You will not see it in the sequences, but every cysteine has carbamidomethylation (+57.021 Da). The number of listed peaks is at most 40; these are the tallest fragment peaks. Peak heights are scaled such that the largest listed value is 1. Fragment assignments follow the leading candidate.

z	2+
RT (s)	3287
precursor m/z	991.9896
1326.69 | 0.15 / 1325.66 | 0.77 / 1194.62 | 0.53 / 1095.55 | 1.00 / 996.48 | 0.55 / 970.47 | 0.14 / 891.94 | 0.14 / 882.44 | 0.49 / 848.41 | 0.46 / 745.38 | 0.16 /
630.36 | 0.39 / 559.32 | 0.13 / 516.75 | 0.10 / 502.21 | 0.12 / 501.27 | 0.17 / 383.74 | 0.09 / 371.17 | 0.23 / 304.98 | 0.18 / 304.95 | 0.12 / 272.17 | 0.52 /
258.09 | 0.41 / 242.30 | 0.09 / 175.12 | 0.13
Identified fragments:
* 175.12 = y1 +R
* 272.17 = y2 +P
* 559.32 = y5 +SSI
* 630.36 = y6 +A
* 745.38 = y7 +D
* 882.44 = y8 +H
* 996.48 = y9 +N
* 1095.55 = y10 +V
* 1194.62 = y11 +V
* 1325.66 = y12 +M
* 848.41 = y15++ +PCI
* 891.94 = y16++ +S
* 258.09 = int PC
* 371.17 = int PCI
* 502.21 = int PCIM
Candidate peptides:
1) LSSPCIMVVNHDASSIPR (99%)
Molecular formula: C83H139N25O27S2 | Share of listed intensity explained: 85% | Residues the ladder does not order: L1-S2, P4-I6, S14-I16

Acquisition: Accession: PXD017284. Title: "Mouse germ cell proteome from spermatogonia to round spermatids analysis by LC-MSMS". Sample species: Mus musculus. Recorded for this sample: material: male germ cells; fraction: fraction 4. The proteins were cleaved with trypsin. Tandem mass spectra were obtained on Q Exactive HF by means of HCD fragmentation.